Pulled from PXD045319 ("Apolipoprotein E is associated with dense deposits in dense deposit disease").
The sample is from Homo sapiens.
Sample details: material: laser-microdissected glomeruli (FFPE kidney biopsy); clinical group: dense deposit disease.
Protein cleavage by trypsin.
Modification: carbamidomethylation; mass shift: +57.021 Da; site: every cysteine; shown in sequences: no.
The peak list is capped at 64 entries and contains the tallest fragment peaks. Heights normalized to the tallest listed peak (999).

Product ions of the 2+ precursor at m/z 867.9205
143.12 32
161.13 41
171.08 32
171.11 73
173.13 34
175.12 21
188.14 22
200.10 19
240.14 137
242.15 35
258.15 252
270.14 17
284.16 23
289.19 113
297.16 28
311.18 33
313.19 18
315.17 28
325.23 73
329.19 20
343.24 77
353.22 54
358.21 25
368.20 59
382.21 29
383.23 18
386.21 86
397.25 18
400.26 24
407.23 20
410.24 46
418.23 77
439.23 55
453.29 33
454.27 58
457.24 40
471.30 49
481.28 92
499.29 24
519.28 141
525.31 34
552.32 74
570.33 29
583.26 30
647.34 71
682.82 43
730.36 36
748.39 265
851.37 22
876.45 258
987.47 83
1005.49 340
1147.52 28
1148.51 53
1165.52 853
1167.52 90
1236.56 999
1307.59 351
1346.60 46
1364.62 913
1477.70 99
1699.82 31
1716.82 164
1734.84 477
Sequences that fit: unidentified